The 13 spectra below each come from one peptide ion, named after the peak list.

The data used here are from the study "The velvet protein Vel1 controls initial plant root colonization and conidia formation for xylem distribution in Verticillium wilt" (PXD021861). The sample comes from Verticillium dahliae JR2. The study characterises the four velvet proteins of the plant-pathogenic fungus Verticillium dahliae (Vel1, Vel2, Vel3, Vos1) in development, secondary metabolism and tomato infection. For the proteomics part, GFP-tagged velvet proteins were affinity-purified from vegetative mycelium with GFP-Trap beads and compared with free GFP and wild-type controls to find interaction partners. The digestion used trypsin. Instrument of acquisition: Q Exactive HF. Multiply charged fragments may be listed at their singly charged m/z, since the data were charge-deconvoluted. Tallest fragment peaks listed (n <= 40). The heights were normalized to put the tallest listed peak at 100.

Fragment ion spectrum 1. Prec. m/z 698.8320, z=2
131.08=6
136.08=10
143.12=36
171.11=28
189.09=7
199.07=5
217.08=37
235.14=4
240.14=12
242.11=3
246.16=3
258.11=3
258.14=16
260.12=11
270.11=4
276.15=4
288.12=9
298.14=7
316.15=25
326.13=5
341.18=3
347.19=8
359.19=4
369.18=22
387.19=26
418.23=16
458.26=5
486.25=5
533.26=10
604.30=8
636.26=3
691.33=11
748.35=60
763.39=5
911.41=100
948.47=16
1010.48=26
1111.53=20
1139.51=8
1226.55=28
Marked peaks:
y(2): 276.15
y(3): 347.19
y(4): 418.23
y(5): 533.26
y(6): 604.30
y(7): 691.33
y(8): 748.35
y(9): 911.41
y(10): 1010.48
y(11): 1139.51
y(12): 1226.55
b(2): 171.11
b(3): 258.14
b(4): 387.19
b(5): 486.25
b(3)-H2O: 240.14
b(4)-H2O: 369.18
a(2): 143.12
a(4): 359.19
a(5): 458.26
int. SE-CO: 189.09
int. SE-H2O: 199.07
int. SE: 217.08
int. ADA: 258.11
int. VSE-H2O: 298.14
int. VSE: 316.15
immonium Y: 136.08
Candidate: AVSEVYGSADAAEK
Posterior probability: 99%
Alternatives: none close
Elemental formula: C59H93N15O24
Matched intensity: 85%
From protein: Catalase-peroxidase (katG, A0AA44WD45)

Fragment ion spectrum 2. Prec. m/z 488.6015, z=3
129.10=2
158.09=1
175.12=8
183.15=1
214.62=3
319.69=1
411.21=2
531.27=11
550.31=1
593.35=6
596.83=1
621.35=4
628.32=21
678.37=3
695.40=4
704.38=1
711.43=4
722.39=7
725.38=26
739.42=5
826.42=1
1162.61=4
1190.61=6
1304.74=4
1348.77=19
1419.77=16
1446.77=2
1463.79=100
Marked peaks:
y(1): 175.12
y(4): 531.27
y(5): 628.32
y(6): 725.38
y(7): 826.42
y(10)++: 596.83
y(11): 1348.77
b(3)++: 214.62
b(5)++: 319.69
b(6): 739.42
b(10): 1190.61
y(1)-NH3: 158.09
b(3)-NH3: 411.21
b(5)-NH3: 621.35
b(6)-NH3: 722.39
a(6): 711.43
a(10): 1162.61
prec: 1463.79
Candidate: DRRPITPPPC[+57.0215]VR
Posterior probability: 99%
Alternatives: none close
Elemental formula: C62H106N22O17S
Matched intensity: 85%

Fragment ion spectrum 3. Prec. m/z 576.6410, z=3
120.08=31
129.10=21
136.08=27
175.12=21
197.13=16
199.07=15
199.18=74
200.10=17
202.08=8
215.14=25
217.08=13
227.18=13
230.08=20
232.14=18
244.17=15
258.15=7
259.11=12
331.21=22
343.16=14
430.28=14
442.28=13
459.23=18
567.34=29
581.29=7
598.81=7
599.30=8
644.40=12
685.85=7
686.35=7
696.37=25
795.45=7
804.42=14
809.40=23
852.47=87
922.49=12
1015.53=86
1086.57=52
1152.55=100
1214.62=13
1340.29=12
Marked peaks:
y(1): 175.12
y(2): 232.14
y(3): 331.21
y(4): 430.28
y(5): 567.34
y(7): 795.45
y(8): 852.47
y(9): 1015.53
y(10): 1086.57
y(11): 1214.62
b(2): 227.18
y(11)-H2O++: 598.81
y(11)-NH3++: 599.30
a(2): 199.18
int. DT-H2O: 199.07
int. AQ: 200.10
int. DT: 217.08
immonium Y: 136.08
Candidate: LLDTAQAYGVEHVVGR
Posterior probability: 99%
Alternatives: none close
Elemental formula: C76H122N22O24
Matched intensity: 56%
From protein: NADP-dependent oxidoreductase domain-containing protein (BJF96_g3291, A0AA44WLC2)

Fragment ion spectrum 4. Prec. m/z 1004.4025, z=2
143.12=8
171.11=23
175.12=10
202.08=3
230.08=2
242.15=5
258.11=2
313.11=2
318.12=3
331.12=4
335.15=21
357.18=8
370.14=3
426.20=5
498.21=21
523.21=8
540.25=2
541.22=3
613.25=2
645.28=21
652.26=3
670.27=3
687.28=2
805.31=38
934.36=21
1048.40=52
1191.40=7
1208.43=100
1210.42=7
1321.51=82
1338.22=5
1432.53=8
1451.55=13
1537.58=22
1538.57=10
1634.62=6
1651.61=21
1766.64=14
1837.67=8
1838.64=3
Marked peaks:
y(1): 175.12
y(2): 335.15
y(3): 498.21
y(4): 645.28
y(5): 805.31
y(6): 934.36
y(7): 1048.40
y(8): 1208.43
y(9): 1321.51
y(11): 1537.58
y(12): 1651.61
y(13): 1766.64
y(14): 1837.67
b(2): 171.11
b(3): 242.15
b(4): 357.18
b(7): 687.28
y(2)-NH3: 318.12
y(8)-NH3: 1191.40
y(9)-H2O++: 652.26
y(10)-H2O: 1432.53
y(12)-NH3: 1634.62
b(6)-H2O: 540.25
b(6)-NH3: 541.22
b(7)-NH3: 670.27
a(2): 143.12
int. NS: 202.08
int. DN: 230.08
int. AAD: 258.11
int. NSE-H2O: 313.11
int. NSE: 331.12
Candidate: VAADNSELC[+57.0215]NEC[+57.0215]FYC[+57.0215]R
Posterior probability: 99%
Alternatives: none close
Elemental formula: C81H122N24O30S3
Matched intensity: 90%
From protein: Enoyl reductase (ER) domain-containing protein (BJF96_g212, A0A2J8F1L9)

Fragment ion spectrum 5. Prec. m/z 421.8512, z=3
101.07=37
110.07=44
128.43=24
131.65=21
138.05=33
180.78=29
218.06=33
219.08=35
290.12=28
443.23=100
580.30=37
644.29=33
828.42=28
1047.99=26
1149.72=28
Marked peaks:
y(6): 644.29
y(8): 828.42
b(2): 218.06
y(5)-CH4SO: 443.23
y(6)-CH4SO: 580.30
int. AM[+15.9949]A: 290.12
immonium H: 110.07
Candidate: GC[+57.0215]AM[+15.9949]ALHGM[+15.9949]GAR
Posterior probability: 90%
Alternatives: none close
Elemental formula: C48H82N18O16S3
Matched intensity: 57%
From protein: Adenosylhomocysteinase (BJF96_g5168, A0A2J8F7L7)

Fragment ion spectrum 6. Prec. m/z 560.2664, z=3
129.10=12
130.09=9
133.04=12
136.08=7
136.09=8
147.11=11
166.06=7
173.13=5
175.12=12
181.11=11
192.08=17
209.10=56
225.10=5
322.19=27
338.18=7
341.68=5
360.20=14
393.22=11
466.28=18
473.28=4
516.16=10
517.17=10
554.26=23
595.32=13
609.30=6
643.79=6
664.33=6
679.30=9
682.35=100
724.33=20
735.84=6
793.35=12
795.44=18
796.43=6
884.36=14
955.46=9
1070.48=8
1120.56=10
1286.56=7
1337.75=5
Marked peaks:
y(1): 147.11
y(3): 466.28
y(4): 595.32
y(5): 682.35
y(5)++: 341.68
y(6): 795.44
y(7): 955.46
y(8): 1070.48
y(10): 1286.56
y(10)++: 643.79
y(11)++: 679.30
y(12)++: 735.84
b(2): 209.10
b(3): 322.19
b(4): 393.22
b(6): 609.30
b(7): 724.33
b(8): 884.36
y(1)-H2O: 129.10
y(1)-NH3: 130.09
y(5)-H2O: 664.33
a(2): 181.11
prec-H2O+++: 554.26
immonium C(cam): 133.04
immonium Y: 136.08
Candidate: AHIASEDC[+57.0215]ISEYRK
Posterior probability: 99%
Alternatives: none close
Elemental formula: C70H111N21O25S
Matched intensity: 76%

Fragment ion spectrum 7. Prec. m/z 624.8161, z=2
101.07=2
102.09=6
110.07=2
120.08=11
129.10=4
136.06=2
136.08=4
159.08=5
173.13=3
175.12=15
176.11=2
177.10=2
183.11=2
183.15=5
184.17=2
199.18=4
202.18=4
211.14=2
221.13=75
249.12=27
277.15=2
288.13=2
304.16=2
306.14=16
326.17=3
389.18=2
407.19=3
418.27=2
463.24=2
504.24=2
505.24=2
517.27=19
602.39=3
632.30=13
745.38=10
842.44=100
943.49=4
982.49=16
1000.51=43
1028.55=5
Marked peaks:
y(1): 175.12
y(4): 517.27
y(5): 632.30
y(6): 745.38
y(7): 842.44
y(8): 943.49
y(9): 1000.51
b(2): 249.12
b(3): 306.14
b(4): 407.19
y(8)-H2O++: 463.24
y(9)-H2O: 982.49
b(3)-H2O: 288.13
b(4)-H2O: 389.18
a(2): 221.13
int. GT: 159.08
int. PL-CO: 183.15
int. PL: 211.14
int. PLD: 326.17
immonium F: 120.08
Candidate: TFGTPLDINDR
Posterior probability: 99%
Alternatives: none close
Elemental formula: C54H85N15O19
Matched intensity: 87%
From protein: Methyltransferase (BJF96_g680, A0A2J8DJ77)

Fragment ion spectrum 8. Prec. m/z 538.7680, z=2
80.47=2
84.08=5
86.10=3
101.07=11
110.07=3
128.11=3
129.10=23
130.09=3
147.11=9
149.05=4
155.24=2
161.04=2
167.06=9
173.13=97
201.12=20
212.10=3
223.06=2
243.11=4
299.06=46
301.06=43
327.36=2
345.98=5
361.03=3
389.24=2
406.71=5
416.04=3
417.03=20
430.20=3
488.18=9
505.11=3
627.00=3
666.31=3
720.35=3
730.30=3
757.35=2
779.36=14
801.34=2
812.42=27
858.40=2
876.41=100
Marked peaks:
y(1): 147.11
y(3): 389.24
y(6): 779.36
y(7): 876.41
b(2): 201.12
y(1)-H2O: 129.10
y(1)-NH3: 130.09
y(7)-CH4SO: 812.42
y(7)-H2O: 858.40
y(7)-NH3++: 430.20
a(2): 173.13
int. PN: 212.10
int. PNM[+15.9949]E: 488.18
immonium K-NH3: 84.08
immonium L/I: 86.10
Candidate: TVPNM[+15.9949]EIEK
Posterior probability: 95%
Alternatives: none close
Elemental formula: C45H77N11O17S
Matched intensity: 63%
From protein: Peptidase M20 dimerisation domain-containing protein (BJF96_g7025, A0A2J8DQE1)

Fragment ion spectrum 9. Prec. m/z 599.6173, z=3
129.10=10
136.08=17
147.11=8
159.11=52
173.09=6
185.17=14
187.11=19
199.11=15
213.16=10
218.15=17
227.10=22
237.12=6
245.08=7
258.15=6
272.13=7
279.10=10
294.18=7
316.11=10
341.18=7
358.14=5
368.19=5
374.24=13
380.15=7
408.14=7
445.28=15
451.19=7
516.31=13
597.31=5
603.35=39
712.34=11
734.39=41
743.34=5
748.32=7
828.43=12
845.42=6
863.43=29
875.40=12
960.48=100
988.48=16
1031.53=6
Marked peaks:
y(1): 147.11
y(2): 218.15
y(3)++: 159.11
y(4): 374.24
y(5): 445.28
y(6): 516.31
y(7): 603.35
y(8): 734.39
y(9): 863.43
y(10): 960.48
y(11): 1031.53
b(2): 187.11
b(3): 258.15
y(1)-H2O: 129.10
y(9)-H2O: 845.42
b(4)-H2O: 341.18
b(7)-H2O: 748.32
int. AT: 173.09
int. PE-CO: 199.11
int. PE: 227.10
int. DE: 245.08
int. YD: 279.10
int. DEA: 316.11
int. PEM: 358.14
int. TYD: 380.15
int. YDE: 408.14
int. ATYD: 451.19
immonium Y: 136.08
Candidate: SVATYDEAPEMSAAGVAK
Posterior probability: 99%
Alternatives: none close
Elemental formula: C76H121N19O29S
Matched intensity: 82%
From protein: 2,3-bisphosphoglycerate-independent phosphoglycerate mutase (BJF96_g4189, A0A2J8C680)

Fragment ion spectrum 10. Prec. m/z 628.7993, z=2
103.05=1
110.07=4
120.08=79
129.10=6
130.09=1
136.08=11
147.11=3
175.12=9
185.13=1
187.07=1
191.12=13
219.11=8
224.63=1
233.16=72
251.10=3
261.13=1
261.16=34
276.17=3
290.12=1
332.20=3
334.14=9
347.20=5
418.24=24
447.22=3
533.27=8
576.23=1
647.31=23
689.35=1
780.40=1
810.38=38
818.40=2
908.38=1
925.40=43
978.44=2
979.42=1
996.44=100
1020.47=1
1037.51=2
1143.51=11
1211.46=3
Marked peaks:
y(1): 175.12
y(2): 276.17
y(3): 347.20
y(4): 418.24
y(5): 533.27
y(6): 647.31
y(7): 810.38
y(8): 925.40
y(9): 996.44
y(10): 1143.51
b(2): 261.16
b(3): 332.20
b(4): 447.22
y(8)-NH3: 908.38
y(9)-NH3: 979.42
a(2): 233.16
int. AD: 187.07
int. FA-CO: 191.12
int. FA: 219.11
int. FAD: 334.14
immonium F: 120.08
immonium Y: 136.08
Candidate: LFADYNDAATR
Posterior probability: 99%
Alternatives: none close
Elemental formula: C55H81N15O19
Matched intensity: 93%
From protein: Clustered mitochondria protein homolog (CLU1, A0A444RVN0)

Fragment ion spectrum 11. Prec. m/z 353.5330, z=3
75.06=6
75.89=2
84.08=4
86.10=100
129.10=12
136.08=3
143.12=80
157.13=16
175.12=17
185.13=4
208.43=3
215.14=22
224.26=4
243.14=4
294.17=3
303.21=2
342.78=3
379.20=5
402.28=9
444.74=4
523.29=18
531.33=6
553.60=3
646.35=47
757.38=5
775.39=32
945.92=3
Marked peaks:
y(1): 175.12
y(2): 303.21
y(3): 402.28
y(4): 531.33
y(5): 646.35
y(6): 775.39
y(7)++: 444.74
y(6)-H2O: 757.38
y(6)-H2O++: 379.20
a(2): 143.12
int. IE-CO: 215.14
int. IE: 243.14
immonium K-NH3: 84.08
immonium L/I: 86.10
Candidate: GIIEDEVKR
Posterior probability: 99%
Alternatives: none close
Elemental formula: C45H79N13O16
Matched intensity: 81%
From protein: Adenylate kinase (ADK1, A0A2J8CEI8)

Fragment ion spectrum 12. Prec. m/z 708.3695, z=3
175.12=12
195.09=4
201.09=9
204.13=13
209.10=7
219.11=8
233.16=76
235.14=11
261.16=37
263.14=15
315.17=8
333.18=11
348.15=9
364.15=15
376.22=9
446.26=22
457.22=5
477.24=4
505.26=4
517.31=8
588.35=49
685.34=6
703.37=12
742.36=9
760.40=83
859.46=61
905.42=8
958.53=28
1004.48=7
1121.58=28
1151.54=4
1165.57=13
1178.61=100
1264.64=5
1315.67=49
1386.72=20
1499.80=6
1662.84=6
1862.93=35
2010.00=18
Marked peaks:
y(1): 175.12
y(4): 517.31
y(5): 588.35
y(6): 703.37
y(7): 760.40
y(8): 859.46
y(9): 958.53
y(10): 1121.58
y(11): 1178.61
y(12): 1315.67
y(13): 1386.72
y(14): 1499.80
y(17): 1862.93
y(18): 2010.00
b(2): 261.16
b(10): 1165.57
b(11): 1264.64
y(13)-NH3++: 685.34
a(2): 233.16
int. HG: 195.09
int. AE: 201.09
int. AH: 209.10
int. FA: 219.11
int. YV-CO: 235.14
int. YV: 263.14
int. FAE: 348.15
int. AEY: 364.15
int. HGYV: 457.22
int. AEYL: 477.24
Candidate: IFAEYLAHGYVVGDATLQR
Posterior probability: 99%
Alternatives: none close
Elemental formula: C98H147N25O28
Matched intensity: 88%
From protein: RRM domain-containing protein (BJF96_g6630, A0A2J8E3J2)

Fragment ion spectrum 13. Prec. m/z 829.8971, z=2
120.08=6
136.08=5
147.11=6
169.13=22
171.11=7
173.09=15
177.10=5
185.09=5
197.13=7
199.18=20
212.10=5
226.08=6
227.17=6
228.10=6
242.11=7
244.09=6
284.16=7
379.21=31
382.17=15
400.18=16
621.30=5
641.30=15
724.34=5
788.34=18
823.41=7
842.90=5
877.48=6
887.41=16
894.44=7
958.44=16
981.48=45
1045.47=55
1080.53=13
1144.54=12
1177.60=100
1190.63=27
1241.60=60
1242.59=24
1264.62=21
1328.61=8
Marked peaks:
y(3): 379.21
y(5): 641.30
y(6): 788.34
y(7): 887.41
y(8): 958.44
y(9): 1045.47
y(10): 1144.54
y(11): 1241.60
y(11)++: 621.30
y(12): 1328.61
b(2): 173.09
y(6)-CH4SO: 724.34
y(7)-CH4SO: 823.41
y(8)-CH4SO: 894.44
y(9)-CH4SO: 981.48
y(11)-CH4SO: 1177.60
b(3)-H2O: 212.10
b(5)-H2O: 400.18
int. PV-CO: 169.13
int. AV: 171.11
int. SP: 185.09
int. PV: 197.13
int. SPV: 284.16
immonium F: 120.08
Candidate: ATGTSPVSAVM[+15.9949]FDFGR
Posterior probability: 99%
Alternatives: none close
Elemental formula: C72H111N19O24S
Matched intensity: 73%
From protein: Cystathionine beta-synthase (BJF96_g3235, A0A444RSI8)